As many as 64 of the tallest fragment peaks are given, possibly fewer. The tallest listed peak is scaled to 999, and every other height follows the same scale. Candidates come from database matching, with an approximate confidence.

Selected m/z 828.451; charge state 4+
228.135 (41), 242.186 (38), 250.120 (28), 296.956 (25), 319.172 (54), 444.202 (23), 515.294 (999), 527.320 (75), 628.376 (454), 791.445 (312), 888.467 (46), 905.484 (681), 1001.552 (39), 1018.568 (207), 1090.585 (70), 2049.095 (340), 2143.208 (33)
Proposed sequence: IKVADGPAANVAQVLKDTGAEMLLNYLPVGSR
Reliability: highly likely, 90%
Molecular formula: C146H244N40O45S | Monoisotopic mass: 3309.7755 Da | Explained intensity: 92% | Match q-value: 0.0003
Explained peaks:
228.135 41 int(QV)
242.186 38 b2
250.120 28 ?
296.956 25 ?
319.172 54 y3
444.202 23 ?
515.294 999 y5
527.320 75 b5
628.376 454 y6
791.445 312 y7
888.467 46 ?
905.484 681 y8
1001.552 39 ?
1018.568 207 y9
1090.585 70 ?
2049.095 340 b21
2143.208 33 ?

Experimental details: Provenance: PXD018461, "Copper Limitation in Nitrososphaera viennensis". The sample was obtained from Nitrososphaera viennensis EN76. Sample conditions: strain: EN76; material: cells; treatment: copper limitation (TETA chelator); time: 13 days; extract: TRIzol protein extract. The proteins were cleaved with trypsin. For these measurements the instrument was Q Exactive Plus. Where isotope peaks gave a fragment's charge, it was converted to its singly charged m/z.